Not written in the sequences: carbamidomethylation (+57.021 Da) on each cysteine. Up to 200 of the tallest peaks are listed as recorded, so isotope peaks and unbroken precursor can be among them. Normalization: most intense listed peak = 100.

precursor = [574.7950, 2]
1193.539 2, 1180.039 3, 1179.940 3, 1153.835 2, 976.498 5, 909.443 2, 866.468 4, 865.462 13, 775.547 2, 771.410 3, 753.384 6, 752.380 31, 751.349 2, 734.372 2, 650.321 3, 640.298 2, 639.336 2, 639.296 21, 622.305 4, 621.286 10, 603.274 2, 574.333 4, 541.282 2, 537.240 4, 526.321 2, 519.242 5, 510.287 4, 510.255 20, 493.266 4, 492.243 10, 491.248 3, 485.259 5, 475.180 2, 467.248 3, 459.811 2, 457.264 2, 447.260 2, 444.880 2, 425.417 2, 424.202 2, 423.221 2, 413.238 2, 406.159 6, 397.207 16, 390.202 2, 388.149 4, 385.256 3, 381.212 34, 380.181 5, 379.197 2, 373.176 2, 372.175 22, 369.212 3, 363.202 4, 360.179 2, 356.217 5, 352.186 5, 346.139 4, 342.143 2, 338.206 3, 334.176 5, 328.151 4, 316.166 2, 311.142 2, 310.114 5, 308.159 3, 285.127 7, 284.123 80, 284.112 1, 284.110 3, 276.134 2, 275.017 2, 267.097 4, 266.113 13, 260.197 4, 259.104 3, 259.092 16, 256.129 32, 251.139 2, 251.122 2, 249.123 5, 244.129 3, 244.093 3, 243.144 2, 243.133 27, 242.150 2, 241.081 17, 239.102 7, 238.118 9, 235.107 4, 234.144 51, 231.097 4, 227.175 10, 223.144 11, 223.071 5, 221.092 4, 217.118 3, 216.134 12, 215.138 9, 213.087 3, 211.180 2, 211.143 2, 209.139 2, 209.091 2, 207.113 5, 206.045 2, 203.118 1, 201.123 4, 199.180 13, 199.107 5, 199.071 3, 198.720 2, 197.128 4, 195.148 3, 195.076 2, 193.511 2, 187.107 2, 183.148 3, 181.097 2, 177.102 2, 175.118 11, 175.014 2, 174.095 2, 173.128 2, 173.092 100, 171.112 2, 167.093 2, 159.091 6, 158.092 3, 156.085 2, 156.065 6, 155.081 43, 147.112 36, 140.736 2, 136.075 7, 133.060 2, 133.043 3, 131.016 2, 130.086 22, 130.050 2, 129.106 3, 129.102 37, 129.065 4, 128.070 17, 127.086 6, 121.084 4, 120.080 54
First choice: [Delta:H(2)C(2)]-EQILEEFSK
How sure: 90%
Lower-ranked matches: -
Monoisotopic mass: 1147.5761 Da
Taxon: Homo sapiens
Peak identities:
  120.080 imm. F
  121.084 imm. F iso1
  128.070 a1
  129.102 y1-H2O
  130.086 y1-NH3
  147.112 y1
  156.065 b1
  199.180 int(IL-CO)
  207.113 int(FS-CO)
  215.138 int(LE-CO)
  216.134 y2-H2O
  217.118 y2-NH3
  227.175 int(IL)
  231.097 int(EE-CO)
  234.144 y2
  235.107 int(FS)
  241.081 int(EE-H2O)
  242.150 int(QI)
  243.133 int(LE)
  256.129 a2
  259.092 int(EE)
  266.113 b2-H2O
  267.097 b2-NH3
  284.123 b2
  285.127 b2 iso1
  338.206 int(ILE-H2O)
  356.217 int(ILE)
  363.202 y3-H2O
  369.212 a3
  372.175 int(LEE)
  373.176 int(LEE) iso1
  379.197 b3-H2O
  380.181 b3-NH3
  381.212 y3
  388.149 int(EEF-H2O)
  397.207 b3
  406.159 int(EEF)
  485.259 int(ILEE)
  492.243 y4-H2O
  493.266 b4-NH3
  510.255 y4
  510.287 b4
  519.242 int(LEEF)
  621.286 y5-H2O
  622.305 b5-NH3
  639.296 y5
  639.336 b5
  640.298 y5 iso1
  734.372 y6-H2O
  751.349 b6-NH3
  752.380 y6
  753.384 y6 iso1
  865.462 y7
  866.468 y7 iso1
  976.498 y8-NH3

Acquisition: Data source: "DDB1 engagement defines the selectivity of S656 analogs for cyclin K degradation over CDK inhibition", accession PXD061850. The sample originates from Homo sapiens. Protein digestion was performed with trypsin. The spectra come from Q Exactive HF, and fragmentation was by HCD.